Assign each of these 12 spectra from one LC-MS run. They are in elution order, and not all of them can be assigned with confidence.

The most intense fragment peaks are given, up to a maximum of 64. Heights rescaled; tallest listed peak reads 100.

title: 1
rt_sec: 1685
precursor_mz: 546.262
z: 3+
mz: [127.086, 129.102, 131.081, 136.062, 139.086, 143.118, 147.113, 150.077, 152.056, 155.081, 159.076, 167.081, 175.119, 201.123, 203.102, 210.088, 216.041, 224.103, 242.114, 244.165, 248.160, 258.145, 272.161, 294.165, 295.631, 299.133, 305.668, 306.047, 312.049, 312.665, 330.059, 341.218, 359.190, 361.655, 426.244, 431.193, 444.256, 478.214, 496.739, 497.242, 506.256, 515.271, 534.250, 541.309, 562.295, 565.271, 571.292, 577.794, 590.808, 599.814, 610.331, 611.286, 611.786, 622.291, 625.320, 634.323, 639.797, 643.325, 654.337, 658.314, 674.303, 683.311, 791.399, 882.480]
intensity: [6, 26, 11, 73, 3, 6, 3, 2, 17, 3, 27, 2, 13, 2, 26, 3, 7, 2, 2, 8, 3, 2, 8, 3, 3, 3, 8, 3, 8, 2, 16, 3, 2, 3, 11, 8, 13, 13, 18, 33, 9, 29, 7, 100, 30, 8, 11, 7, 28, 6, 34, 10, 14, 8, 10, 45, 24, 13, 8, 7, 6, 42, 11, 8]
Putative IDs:
1. TGLSGPGSGSKS[+79.9663]PPATR 98%
Peak annotations: 175.12: y1+ | 444.26: y4+ | 541.31: y5+ | 534.25: y10++ | 611.29: y12++ | 639.80: y13++ | 683.31: y14++ | 159.08: b2+ | 272.16: b3+ | 359.19: b4+ | 426.24: y4-H2O+ | 610.33: y6-H3PO4+ | 305.67: y6-H3PO4++ | 882.48: y9-H3PO4+ | 562.30: y12-H3PO4++ | 590.81: y13-H3PO4++ | 634.32: y14-H3PO4++ | 674.30: y14-H2O++ | 131.08: a2+ | 244.17: a3+ | 127.09: internal GP-CO | 155.08: internal GP | 201.12: internal LS | 224.10: internal SGP-H2O | 242.11: internal SGP | 258.15: internal GLS | 299.13: internal SGPG | 611.79: y12++ iso1

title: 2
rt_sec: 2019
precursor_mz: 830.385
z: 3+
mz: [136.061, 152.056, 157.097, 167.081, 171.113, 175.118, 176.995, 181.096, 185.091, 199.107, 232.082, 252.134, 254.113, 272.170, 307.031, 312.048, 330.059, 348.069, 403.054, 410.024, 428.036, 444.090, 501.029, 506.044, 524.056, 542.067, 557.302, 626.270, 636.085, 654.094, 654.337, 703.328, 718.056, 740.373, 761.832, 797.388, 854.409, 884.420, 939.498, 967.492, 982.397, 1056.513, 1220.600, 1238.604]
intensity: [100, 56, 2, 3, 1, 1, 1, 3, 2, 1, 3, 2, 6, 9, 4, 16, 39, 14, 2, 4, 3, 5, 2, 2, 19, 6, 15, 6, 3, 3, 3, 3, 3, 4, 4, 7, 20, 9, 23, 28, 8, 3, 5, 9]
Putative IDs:
1. ASPRPSSGNIPSSPTASGGGS[+79.9663]PTSPR 85%
Peak annotations: 175.12: y1+ | 272.17: y2+ | 557.30: y5+ | 982.40: y10+ | 626.27: y13++ | 761.83: y16++ | 740.37: b8+ | 854.41: b9+ | 967.49: b10+ | 1238.60: b13+ | 797.39: y9-H3PO4+ | 884.42: y10-H3PO4+ | 1056.51: y12-H3PO4+ | 1220.60: b13-H2O+ | 939.50: a10+

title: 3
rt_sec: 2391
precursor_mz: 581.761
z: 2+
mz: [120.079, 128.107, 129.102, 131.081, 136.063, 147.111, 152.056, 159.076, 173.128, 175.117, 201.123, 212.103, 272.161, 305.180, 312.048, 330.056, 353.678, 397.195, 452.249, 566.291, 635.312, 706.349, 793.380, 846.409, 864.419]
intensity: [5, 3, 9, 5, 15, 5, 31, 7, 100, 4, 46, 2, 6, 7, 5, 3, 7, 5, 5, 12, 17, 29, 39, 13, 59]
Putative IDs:
1. SLASAS[+79.9663]GGFGTK 99%
Peak annotations: 147.11: y1+ | 305.18: y3+ | 452.25: y4+ | 566.29: y6+ | 201.12: b2+ | 272.16: b3+ | 129.10: y1-H2O+ | 635.31: y7-H3PO4+ | 706.35: y8-H3PO4+ | 353.68: y8-H3PO4++ | 793.38: y9-H3PO4+ | 397.20: y9-H3PO4++ | 864.42: y10-H3PO4+ | 173.13: a2+ | 131.08: internal AS-CO | 159.08: internal AS | 120.08: imm. F

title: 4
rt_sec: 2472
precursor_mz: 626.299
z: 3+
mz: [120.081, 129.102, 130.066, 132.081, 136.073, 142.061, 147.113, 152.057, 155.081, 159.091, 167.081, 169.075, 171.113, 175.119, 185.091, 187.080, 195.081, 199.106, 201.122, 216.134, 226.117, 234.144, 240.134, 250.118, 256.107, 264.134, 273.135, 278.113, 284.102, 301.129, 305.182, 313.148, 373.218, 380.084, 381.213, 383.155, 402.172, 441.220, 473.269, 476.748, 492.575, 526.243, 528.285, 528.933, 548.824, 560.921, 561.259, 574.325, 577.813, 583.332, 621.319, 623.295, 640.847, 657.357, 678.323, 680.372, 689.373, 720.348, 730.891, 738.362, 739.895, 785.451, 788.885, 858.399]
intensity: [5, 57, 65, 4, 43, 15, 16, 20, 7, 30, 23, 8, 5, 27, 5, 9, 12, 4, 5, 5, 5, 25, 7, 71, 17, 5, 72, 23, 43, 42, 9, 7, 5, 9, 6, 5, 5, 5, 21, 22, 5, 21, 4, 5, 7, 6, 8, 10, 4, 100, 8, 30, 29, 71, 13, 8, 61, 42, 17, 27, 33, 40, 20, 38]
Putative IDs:
1. NWTPDS[+79.9663]PTIKPSPAASK 98%
Peak annotations: 147.11: y1+ | 234.14: y2+ | 305.18: y3+ | 473.27: y5+ | 657.36: y7+ | 785.45: y8+ | 548.82: y11++ | 738.36: y14++ | 492.58: y14+++ | 788.89: y15++ | 301.13: b2+ | 402.17: b3+ | 129.10: y1-H2O+ | 216.13: y2-H2O+ | 583.33: y12-H3PO4++ | 640.85: y13-H3PO4++ | 689.37: y14-H3PO4++ | 739.90: y15-H3PO4++ | 284.10: b2-NH3+ | 273.14: a2+ | 167.08: internal PS-H2O | 171.11: internal TP-CO | 185.09: internal PS | 199.11: internal TP | 240.13: internal PAA | 380.08: internal PDS[+79.9663] | 159.09: imm. W

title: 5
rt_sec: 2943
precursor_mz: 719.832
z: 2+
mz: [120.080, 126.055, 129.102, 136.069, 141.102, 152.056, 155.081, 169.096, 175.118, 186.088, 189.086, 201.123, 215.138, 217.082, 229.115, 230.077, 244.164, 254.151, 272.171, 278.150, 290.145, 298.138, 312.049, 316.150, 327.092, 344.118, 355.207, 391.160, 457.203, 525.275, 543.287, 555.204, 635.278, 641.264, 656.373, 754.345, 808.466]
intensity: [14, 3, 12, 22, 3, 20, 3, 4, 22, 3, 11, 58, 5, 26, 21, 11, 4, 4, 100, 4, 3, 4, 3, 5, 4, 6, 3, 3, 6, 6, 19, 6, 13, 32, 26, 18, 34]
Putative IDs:
1. DIDNNLITST[+79.9663]PR 80%
Peak annotations: 175.12: y1+ | 272.17: y2+ | 641.26: y5+ | 754.35: y6+ | 229.12: b2+ | 355.21: y3-H3PO4+ | 543.29: y5-H3PO4+ | 656.37: y6-H3PO4+ | 555.20: b5-NH3+ | 201.12: a2+ | 316.15: a3+ | 189.09: internal TS | 215.14: internal IT | 230.08: internal DN | 344.12: internal DNN | 457.20: internal IDNN

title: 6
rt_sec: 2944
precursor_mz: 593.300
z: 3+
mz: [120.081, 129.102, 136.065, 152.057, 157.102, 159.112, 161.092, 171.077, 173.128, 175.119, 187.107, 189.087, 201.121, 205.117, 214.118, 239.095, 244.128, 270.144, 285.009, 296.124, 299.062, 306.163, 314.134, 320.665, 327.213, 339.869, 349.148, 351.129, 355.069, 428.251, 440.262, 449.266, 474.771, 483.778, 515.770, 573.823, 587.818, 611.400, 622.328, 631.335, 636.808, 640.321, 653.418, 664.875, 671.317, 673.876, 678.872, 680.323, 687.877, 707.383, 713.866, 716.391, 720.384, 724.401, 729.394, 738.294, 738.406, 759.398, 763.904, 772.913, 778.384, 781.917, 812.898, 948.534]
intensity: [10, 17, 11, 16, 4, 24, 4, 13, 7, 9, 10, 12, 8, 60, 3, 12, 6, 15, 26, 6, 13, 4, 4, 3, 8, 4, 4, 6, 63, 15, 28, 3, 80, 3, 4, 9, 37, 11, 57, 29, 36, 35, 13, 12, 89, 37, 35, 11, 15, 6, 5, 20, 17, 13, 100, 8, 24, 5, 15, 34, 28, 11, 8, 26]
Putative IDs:
1. RLGGLRPES[+79.9663]PESLTSV 99%
Peak annotations: 205.12: y2+ | 306.16: y3+ | 327.21: b3+ | 653.42: b6+ | 440.26: b8++ | 636.81: b11++ | 680.32: b12++ | 187.11: y2-H2O+ | 948.53: b9-H3PO4+ | 474.77: b9-H3PO4++ | 587.82: b11-H3PO4++ | 631.34: b12-H3PO4++ | 671.32: b12-H2O++ | 687.88: b13-H3PO4++ | 738.41: b14-H3PO4++ | 778.38: b14-H2O++ | 781.92: b15-H3PO4++ | 161.09: internal TS-CO | 171.08: internal TS-H2O | 173.13: internal SL-CO | 189.09: internal TS | 201.12: internal SL | 296.12: internal PES-H2O | 314.13: internal PES

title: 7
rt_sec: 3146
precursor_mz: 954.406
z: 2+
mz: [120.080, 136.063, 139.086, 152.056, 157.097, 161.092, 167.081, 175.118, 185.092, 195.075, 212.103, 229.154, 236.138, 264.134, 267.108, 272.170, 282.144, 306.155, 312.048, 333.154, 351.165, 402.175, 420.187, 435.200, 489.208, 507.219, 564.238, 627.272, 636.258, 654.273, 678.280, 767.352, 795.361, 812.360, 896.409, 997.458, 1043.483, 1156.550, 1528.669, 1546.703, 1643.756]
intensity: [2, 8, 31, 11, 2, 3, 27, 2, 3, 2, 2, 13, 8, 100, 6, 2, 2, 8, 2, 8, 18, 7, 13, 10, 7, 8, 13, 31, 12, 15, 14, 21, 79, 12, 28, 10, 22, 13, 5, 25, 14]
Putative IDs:
1. S[+79.9663]PPSSSEIFTPAHEENV 75%
2. SPPS[+79.9663]SSEIFTPAHEENV 15%
3. SPPSS[+79.9663]SEIFTPAHEENV 5%
The peaks do not settle the modification site.
Peak annotations (first sequence): 627.27: y5+ | 795.36: y7+ | 896.41: y8+ | 1043.48: y9+ | 1156.55: y10+ | 1546.70: y14+ | 1643.76: y15+ | 1528.67: y14-H2O+ | 167.08: b2-H3PO4+ | 264.13: b3-H3PO4+ | 351.17: b4-H3PO4+ | 654.27: b7-H3PO4+ | 767.35: b8-H3PO4+ | 157.10: internal PS-CO | 185.09: internal PS | 267.11: internal HE | 282.14: internal PPS | 306.16: internal PAH | 435.20: internal PAHE | 564.24: internal PAHEE | 678.28: internal PAHEEN | 120.08: imm. F

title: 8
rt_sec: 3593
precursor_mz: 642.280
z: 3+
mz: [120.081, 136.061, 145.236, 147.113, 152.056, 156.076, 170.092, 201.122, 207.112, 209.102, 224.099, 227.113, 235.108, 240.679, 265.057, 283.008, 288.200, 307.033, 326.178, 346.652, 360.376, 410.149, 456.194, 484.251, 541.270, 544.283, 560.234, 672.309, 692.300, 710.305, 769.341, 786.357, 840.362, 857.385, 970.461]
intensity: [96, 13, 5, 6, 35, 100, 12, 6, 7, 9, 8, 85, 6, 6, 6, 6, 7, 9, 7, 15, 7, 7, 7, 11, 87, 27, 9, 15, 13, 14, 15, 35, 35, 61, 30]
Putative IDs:
1. S[+79.9663]PTGPSNSFLANMGGTVAH 85%
2. SPTGPS[+79.9663]NSFLANMGGTVAH 5%
The peaks do not settle the modification site.
Peak annotations (first sequence): 156.08: y1+ | 227.11: y2+ | 326.18: y3+ | 484.25: y5+ | 541.27: y6+ | 672.31: y7+ | 786.36: y8+ | 857.39: y9+ | 970.46: y10+ | 265.06: b2+ | 209.10: y2-H2O+ | 769.34: y8-NH3+ | 840.36: y9-NH3+ | 710.31: b8-H3PO4+ | 201.12: internal TV | 207.11: internal SF-CO | 235.11: internal SF | 120.08: imm. F

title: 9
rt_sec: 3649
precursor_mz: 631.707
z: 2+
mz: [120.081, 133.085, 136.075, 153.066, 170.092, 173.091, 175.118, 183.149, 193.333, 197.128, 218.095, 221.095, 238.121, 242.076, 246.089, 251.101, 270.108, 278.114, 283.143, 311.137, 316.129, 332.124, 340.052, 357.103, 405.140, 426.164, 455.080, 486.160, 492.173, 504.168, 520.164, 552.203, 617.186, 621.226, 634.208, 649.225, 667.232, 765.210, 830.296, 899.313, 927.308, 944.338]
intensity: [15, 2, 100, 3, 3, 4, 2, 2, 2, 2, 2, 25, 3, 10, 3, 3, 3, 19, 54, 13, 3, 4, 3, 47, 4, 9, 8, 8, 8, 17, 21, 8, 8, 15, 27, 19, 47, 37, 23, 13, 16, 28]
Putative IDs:
1. YFDS[+79.9663]GDYNMA 99%
Peak annotations: 221.10: y2+ | 311.14: b2+ | 426.16: b3+ | 765.21: b6+ | 552.20: b5-H3PO4+ | 667.23: b6-H3PO4+ | 830.30: b7-H3PO4+ | 944.34: b8-H3PO4+ | 283.14: a2+ | 218.10: internal NM-CO | 246.09: internal NM | 278.11: internal YN | 340.05: internal DS[+79.9663]G | 455.08: internal DS[+79.9663]GD | 120.08: imm. F | 136.08: imm. Y

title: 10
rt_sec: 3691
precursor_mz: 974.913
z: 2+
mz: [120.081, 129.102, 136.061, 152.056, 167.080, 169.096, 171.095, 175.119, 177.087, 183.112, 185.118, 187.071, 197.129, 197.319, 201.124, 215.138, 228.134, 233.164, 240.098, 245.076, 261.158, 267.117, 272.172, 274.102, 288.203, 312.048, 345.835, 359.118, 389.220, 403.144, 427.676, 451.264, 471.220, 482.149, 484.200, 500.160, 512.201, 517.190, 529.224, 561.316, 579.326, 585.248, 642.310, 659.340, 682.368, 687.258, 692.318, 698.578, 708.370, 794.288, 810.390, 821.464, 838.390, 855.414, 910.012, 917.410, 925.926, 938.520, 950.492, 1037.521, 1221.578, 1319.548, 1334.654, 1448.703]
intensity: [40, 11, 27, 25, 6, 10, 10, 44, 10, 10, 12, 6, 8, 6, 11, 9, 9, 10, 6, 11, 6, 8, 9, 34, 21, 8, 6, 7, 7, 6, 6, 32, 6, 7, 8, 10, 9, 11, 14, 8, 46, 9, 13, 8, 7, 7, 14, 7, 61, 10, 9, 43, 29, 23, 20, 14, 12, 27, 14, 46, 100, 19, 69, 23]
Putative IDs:
1. TGDENIS[+79.9663]DSEIEQYLR 99%
Peak annotations: 175.12: y1+ | 288.20: y2+ | 451.26: y3+ | 579.33: y4+ | 708.37: y5+ | 821.46: y6+ | 950.49: y7+ | 1037.52: y8+ | 1319.55: y10+ | 274.10: b3+ | 403.14: b4+ | 517.19: b5+ | 561.32: y4-H2O+ | 1221.58: y10-H3PO4+ | 1334.65: y11-H3PO4+ | 1448.70: y12-H3PO4+ | 500.16: b5-NH3+ | 925.93: prec-H3PO4++ | 228.13: internal NI | 245.08: internal DE | 359.12: internal DEN

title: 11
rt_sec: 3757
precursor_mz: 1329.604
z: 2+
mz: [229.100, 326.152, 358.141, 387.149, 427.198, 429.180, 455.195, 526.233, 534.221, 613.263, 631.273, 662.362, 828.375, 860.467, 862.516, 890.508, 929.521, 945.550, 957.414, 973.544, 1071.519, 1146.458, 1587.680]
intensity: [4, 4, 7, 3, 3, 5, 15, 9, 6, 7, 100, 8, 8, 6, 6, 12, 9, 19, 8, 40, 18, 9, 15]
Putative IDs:
1. T[+79.9663]PPRDLPTIPGVTSPSSDEPPMEAS 85%
Peak annotations: 534.22: y5+ | 631.27: y6+ | 1146.46: y11+ | 1587.68: y16+ | 1071.52: b9+ | 613.26: y6-H2O+ | 662.36: b6-H3PO4+ | 860.47: b8-H3PO4+ | 973.54: b9-H3PO4+ | 229.10: internal PM | 326.15: internal PPM | 358.14: internal PME | 387.15: internal PSSD | 429.18: internal PMEA | 455.20: internal EPPM | 526.23: internal PPMEA

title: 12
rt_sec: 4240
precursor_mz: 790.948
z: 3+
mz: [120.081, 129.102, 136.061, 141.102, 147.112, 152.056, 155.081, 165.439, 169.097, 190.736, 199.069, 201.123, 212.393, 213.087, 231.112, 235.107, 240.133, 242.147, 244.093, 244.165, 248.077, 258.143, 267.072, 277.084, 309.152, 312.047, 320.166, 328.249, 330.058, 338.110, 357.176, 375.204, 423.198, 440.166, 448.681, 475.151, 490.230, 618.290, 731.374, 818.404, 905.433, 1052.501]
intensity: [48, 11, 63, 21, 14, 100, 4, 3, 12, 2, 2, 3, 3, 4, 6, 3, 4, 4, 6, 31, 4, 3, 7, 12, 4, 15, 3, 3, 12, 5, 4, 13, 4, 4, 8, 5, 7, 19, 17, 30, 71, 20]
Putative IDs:
1. S[+79.9663]VAS[+79.9663]NQS[+79.9663]EM[+15.9949]EFSSLQDMPK 98%
Peak annotations: 147.11: y1+ | 244.17: y2+ | 375.20: y3+ | 490.23: y4+ | 618.29: y5+ | 731.37: y6+ | 818.40: y7+ | 905.43: y8+ | 1052.50: y9+ | 267.07: b2+ | 338.11: b3+ | 129.10: y1-H2O+ | 169.10: b2-H3PO4+ | 240.13: b3-H3PO4+ | 201.12: internal SL | 235.11: internal FS | 242.15: internal LQ | 244.09: internal QD | 277.08: internal EM[+15.9949] | 357.18: internal LQD | 120.08: imm. F

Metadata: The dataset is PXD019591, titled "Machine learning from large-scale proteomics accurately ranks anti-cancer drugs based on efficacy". Taxonomy: Homo sapiens. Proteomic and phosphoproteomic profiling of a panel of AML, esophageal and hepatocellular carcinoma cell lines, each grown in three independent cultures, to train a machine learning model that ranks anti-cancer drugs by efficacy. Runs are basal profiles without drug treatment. Experimental condition: material: cancer cell line. Digestion protease: trypsin. Measurements were performed with Q Exactive Plus as the instrument.